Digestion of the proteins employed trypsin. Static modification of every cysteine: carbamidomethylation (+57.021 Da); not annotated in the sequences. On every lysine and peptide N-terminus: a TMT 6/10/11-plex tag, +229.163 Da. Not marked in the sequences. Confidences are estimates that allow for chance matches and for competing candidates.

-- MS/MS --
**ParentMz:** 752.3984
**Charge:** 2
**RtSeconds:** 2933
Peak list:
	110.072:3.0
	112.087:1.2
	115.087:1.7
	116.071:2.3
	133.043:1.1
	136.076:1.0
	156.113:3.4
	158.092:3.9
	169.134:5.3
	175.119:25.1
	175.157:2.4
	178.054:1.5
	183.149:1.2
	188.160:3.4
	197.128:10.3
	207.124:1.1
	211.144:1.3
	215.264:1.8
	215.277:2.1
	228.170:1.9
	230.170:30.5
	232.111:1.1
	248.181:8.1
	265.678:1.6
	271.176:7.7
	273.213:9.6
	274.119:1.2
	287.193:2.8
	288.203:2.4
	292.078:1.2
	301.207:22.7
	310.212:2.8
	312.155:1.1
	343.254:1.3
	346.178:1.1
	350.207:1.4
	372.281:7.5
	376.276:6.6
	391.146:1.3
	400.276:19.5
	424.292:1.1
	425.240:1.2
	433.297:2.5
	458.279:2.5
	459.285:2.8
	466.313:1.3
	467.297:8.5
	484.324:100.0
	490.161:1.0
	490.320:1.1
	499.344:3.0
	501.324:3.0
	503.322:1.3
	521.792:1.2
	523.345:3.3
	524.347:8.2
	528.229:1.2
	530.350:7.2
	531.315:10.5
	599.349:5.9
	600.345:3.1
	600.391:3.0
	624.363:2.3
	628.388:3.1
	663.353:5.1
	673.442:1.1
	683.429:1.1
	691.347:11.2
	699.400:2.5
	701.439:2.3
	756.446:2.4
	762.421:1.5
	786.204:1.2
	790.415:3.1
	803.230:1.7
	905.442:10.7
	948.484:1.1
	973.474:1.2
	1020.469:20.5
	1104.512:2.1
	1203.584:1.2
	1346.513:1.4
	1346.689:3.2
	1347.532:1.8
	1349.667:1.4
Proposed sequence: AVMCVDDPVIR
Probability correct: 99%
Mods: only the fixed ones
Elemental formula: C61[13C]4H111N16[15N]O19S2
Calculated mass: 1502.7788 Da
Matched intensity: 73%
Bonds covered: 9 of 10
Measured neutral mass: 1502.782 Da
Residues whose order the peaks leave open: P8-V9
Ion assignments: [(484.32, "y4"), (230.17, "cleaved tag"), (175.12, "y1"), (301.21, "b1"), (1020.47, "b7"), (400.28, "b2"), (691.35, "b4"), (905.44, "b6"), (531.32, "b3"), (197.13, "int. PV"), (273.21, "a1"), (467.30, "y4-NH3"), (271.18, "y2-NH3"), (372.28, "a2"), (599.35, "y5"), (169.13, "int. PV-CO"), (663.35, "a4"), (158.09, "y1-NH3"), (790.42, "b5"), (310.21, "int. PVI"), (288.20, "y2"), (1104.51, "y9"), (762.42, "a5"), (503.32, "a3"), (391.15, "int. VMC"), (466.31, "y4-H2O"), (112.09, "Imm-R-NH3"), (973.47, "y8"), (1203.58, "y10"), (425.24, "int. DPVI"), (292.08, "int. MC"), (133.04, "Imm-C(cam)"), (312.16, "int. DPV"), (490.16, "int. CVDD")]